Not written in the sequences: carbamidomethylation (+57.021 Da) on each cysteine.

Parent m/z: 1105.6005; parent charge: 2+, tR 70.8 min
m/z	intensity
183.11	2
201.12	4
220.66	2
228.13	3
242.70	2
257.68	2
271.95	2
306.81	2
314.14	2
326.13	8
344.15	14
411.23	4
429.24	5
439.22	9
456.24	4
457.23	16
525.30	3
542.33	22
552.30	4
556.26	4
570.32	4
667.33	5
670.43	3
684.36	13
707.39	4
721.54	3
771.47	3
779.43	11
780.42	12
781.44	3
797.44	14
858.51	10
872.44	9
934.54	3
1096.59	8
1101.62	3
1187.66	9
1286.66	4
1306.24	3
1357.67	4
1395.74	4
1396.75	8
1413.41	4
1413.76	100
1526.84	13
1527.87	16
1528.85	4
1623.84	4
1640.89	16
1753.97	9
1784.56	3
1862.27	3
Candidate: EVDILNLPESELSTKPGLQK, almost certain
Modified residues: none; Formula: C97H164N24O34; Monoisotopic mass: 2209.1842 Da; Mass error: +1.0 ppm; Matched intensity: 81%; Measured neutral mass: 2209.186 Da; Order taken from the database: E1-D3, P8-E9, S10-L12, P16-K20
Fragment annotation:
201.12,a2
228.13,int(LN)
314.14,int(PES)
326.13,b3-H2O
344.15,b3
429.24,a4
439.22,b4-H2O
456.24,int(DILN)
457.23,b4
525.30,y5-NH3
542.33,y5
552.30,b5-H2O
570.32,b5
667.33,b6-NH3
670.43,y6
684.36,b6
707.39,y13++
771.47,y7
779.43,b7-H2O
780.42,b7-NH3
797.44,b7
858.51,y8
1096.59,prec-H2O++
1187.66,y11
1395.74,y13-H2O
1396.75,y13-NH3
1413.76,y13
1526.84,y14
1623.84,y15-NH3
1640.89,y15
1753.97,y16

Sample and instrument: Organism: Homo sapiens. The sample: strain: U2OS; treatment: hydroxyurea; time: 2 h; extract: His10-SUMO-2 conjugate purification (denaturing). Digested with trypsin. Fragmentation used: HCD.